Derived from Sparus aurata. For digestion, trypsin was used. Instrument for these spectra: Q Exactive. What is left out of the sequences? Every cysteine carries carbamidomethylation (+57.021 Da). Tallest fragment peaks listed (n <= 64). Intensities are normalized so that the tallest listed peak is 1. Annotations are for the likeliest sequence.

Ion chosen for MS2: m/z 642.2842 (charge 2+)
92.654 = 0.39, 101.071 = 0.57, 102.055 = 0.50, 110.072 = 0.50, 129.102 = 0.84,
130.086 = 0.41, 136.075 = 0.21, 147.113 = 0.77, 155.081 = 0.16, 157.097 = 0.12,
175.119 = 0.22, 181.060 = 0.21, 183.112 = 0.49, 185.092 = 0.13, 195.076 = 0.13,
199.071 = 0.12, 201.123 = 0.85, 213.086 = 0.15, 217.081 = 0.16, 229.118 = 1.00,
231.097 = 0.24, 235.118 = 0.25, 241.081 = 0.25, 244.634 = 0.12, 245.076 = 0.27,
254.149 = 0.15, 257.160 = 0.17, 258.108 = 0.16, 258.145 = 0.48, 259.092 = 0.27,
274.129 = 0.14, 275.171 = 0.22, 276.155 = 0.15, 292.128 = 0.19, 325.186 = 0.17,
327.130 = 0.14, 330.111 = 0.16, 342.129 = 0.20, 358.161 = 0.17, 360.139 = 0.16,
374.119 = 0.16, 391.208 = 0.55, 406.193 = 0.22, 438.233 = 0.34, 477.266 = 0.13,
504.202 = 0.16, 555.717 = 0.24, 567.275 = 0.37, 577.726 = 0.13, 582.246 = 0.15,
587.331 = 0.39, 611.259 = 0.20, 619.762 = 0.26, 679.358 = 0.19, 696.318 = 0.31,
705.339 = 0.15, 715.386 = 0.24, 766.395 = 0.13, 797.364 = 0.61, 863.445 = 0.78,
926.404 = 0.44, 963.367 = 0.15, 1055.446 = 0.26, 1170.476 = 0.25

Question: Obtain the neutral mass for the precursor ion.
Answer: (m/z − 1.00728) × 2 = 1282.554 Da.

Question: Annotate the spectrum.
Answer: y1 (147.113), y2 (275.171), y3 (438.233), y4 (567.275), y5 (696.318), y6 (797.364), y7 (926.404), y8 (1055.446), y9 (1170.476), b2 (229.118), b3 (358.161), y1-H2O (129.102), y1-NH3 (130.086), y2-H2O (257.160), y2-NH3 (258.145), a2 (201.123), internal-EET-H2O (342.129), internal-EET (360.139), internal-DEE (374.119), Imm-Q (101.071), Imm-E (102.055), Imm-Y (136.075)

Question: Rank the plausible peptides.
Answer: {"LDEETEEYQK": "99%"}

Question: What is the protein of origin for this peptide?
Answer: Plectin b (LOC115567390, A0A671WSJ2), residues 2402 to 2411.

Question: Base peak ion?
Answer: mz=229.118; ion=b2; description=the first 2 residues (LD), charge 1+